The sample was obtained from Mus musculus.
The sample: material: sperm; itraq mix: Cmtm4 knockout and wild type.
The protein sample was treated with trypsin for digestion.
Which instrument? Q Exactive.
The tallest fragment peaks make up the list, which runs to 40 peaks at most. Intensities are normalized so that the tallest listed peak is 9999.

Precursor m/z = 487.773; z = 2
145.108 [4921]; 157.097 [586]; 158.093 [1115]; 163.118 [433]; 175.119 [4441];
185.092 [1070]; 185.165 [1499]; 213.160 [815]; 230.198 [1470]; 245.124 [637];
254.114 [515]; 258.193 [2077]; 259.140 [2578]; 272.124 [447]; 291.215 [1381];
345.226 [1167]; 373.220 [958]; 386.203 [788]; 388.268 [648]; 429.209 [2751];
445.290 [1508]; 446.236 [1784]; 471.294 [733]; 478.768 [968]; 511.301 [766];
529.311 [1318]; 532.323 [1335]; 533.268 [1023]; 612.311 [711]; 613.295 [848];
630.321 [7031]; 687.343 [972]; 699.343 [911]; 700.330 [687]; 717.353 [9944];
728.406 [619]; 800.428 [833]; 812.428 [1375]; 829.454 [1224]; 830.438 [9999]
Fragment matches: 175.119 (y1) | 446.236 (y4) | 533.268 (y5) | 630.321 (y6) | 717.353 (y7) | 258.193 (b1) | 345.226 (b2) | 529.311 (b4) | 800.428 (b7) | 158.093 (y1-NH3) | 245.124 (y2-NH3) | 429.209 (y4-NH3) | 612.311 (y6-H2O) | 613.295 (y6-NH3) | 699.343 (y7-H2O) | 700.330 (y7-NH3) | 511.301 (b4-H2O) | 230.198 (a1) | 478.768 (prec-H2O²⁺) | 157.097 (internal SP-CO) | 185.092 (internal SP) | 254.114 (internal SPS-H2O) | 272.124 (internal SPS) | 145.108 (tag ion)
Interpretation: [iTRAQ4plex]-LSPSPSSR (confidence 0.99)
Mods: an iTRAQ 4-plex tag on the N-terminus
Formula: C38[13C]3H71N12[15N]O14
Matched intensity: 64%
Bonds covered: 5 of 7
Residues the ladder does not order: P5-S7